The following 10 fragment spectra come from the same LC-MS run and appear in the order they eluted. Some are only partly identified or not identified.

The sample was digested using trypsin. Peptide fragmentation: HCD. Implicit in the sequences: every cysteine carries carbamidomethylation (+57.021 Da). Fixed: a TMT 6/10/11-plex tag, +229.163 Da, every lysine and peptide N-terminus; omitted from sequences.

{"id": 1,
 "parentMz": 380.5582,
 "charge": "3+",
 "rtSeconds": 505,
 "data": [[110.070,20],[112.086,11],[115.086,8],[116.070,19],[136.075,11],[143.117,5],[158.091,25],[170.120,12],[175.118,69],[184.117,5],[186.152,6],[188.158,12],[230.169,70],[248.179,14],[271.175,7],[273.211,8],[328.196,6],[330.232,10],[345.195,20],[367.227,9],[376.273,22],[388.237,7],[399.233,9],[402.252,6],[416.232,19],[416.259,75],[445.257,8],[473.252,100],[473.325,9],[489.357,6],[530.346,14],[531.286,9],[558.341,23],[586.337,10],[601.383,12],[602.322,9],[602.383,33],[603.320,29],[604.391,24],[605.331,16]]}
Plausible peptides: unknown
Precursor neutral mass: 1138.653 Da

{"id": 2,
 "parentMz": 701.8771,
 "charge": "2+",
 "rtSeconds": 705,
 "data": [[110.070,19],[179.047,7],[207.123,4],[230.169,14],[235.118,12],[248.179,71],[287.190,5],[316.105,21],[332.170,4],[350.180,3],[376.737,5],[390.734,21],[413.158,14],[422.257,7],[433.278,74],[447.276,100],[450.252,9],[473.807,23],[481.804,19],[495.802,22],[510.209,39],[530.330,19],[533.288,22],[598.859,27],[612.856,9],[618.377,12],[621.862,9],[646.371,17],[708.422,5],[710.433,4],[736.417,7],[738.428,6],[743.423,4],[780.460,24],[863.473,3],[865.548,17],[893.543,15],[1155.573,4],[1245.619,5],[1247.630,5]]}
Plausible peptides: unknown
Precursor neutral mass: 1401.740 Da

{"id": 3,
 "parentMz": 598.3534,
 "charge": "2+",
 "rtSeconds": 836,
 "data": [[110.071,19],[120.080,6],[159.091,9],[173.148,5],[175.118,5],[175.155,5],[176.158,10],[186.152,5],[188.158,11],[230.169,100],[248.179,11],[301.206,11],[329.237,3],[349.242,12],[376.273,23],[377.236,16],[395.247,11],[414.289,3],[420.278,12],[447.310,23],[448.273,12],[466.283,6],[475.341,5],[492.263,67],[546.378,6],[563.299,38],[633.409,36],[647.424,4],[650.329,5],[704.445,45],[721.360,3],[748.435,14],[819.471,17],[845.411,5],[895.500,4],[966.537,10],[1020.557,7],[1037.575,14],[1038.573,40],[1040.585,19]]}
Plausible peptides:
* FADSGLK (confidence 80%)
Precursor neutral mass: 1194.692 Da
Peak assignments:
376.273	y1
546.378	y3
633.409	y4
748.435	y5
819.471	y6
377.236	b1
448.273	b2
563.299	b3
650.329	b4
349.242	a1
420.278	a2
120.080	F immonium
230.169	cleaved tag

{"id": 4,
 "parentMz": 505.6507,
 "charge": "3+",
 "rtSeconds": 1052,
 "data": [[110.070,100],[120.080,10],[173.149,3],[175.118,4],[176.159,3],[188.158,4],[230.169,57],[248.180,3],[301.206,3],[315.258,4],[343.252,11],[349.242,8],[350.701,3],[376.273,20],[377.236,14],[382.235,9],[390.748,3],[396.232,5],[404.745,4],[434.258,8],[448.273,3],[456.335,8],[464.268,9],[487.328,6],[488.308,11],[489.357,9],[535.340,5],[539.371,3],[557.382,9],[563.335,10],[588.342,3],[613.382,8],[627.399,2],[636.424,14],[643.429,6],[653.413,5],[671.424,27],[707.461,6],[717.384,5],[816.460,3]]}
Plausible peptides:
* LLTNHAFIK (confidence 99%)
Calculated monoisotopic mass: 1513.9386 Da; Share of listed intensity explained: 70%; Bond coverage: 8 of 8; Precursor neutral mass: 1513.930 Da
Peak assignments:
376.273	y1
489.357	y2
636.424	y3
707.461	y4
343.252	b1
456.335	b2
557.382	b3
671.424	b4
404.745	b5(2+)
539.371	b3-H2O
653.413	b4-H2O
396.232	b5-NH3(2+)
315.258	a1
643.429	a4
110.070	H immonium
120.080	F immonium
230.169	cleaved tag

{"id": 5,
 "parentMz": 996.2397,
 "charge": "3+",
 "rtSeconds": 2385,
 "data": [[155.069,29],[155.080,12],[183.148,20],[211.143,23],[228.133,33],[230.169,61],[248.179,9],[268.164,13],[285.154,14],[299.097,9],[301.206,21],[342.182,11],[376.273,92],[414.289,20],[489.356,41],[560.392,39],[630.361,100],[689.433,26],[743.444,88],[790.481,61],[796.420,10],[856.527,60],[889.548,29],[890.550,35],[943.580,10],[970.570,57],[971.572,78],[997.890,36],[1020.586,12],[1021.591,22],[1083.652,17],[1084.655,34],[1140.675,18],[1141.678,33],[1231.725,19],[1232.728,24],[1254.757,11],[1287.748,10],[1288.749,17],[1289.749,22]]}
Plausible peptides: unknown
Precursor neutral mass: 2985.697 Da

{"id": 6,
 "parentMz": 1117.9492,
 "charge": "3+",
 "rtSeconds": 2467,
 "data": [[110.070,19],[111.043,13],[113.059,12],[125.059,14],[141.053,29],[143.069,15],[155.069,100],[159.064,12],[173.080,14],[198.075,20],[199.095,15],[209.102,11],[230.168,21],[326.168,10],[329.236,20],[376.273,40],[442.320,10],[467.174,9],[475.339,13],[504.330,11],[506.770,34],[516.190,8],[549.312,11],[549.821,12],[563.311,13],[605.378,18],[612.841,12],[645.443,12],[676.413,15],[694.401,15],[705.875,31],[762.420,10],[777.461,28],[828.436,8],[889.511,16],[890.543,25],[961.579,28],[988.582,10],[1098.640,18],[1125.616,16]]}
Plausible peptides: unknown
Precursor neutral mass: 3350.826 Da

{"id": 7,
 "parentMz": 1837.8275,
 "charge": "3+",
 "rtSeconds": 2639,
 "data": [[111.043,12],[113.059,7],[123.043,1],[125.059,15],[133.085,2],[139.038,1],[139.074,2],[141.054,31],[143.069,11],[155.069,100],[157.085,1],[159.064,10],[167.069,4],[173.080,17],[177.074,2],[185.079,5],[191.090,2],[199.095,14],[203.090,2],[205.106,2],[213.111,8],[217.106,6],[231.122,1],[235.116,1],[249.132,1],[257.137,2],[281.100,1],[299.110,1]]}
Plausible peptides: unidentified
Precursor neutral mass: 5510.461 Da

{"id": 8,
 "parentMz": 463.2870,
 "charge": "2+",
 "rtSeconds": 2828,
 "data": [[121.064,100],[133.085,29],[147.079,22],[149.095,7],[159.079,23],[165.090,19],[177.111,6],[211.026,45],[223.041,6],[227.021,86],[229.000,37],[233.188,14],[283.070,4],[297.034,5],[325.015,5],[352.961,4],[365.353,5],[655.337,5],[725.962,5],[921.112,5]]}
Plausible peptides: unknown
Precursor neutral mass: 924.559 Da

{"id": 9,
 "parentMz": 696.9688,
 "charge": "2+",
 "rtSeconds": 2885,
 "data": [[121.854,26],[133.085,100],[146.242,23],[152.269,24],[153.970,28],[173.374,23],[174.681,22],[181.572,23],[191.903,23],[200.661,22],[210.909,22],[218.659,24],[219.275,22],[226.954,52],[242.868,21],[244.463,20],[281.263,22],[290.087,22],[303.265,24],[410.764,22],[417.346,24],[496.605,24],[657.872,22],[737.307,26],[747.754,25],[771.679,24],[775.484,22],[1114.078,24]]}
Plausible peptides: not identified
Precursor neutral mass: 1391.923 Da

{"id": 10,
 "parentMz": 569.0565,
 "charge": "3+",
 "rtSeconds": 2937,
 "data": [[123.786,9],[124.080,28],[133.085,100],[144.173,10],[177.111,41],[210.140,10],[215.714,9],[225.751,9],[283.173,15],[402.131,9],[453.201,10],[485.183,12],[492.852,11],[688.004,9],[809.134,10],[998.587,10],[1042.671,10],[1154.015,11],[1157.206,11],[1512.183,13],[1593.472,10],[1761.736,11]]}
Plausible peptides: unassigned
Precursor neutral mass: 1704.148 Da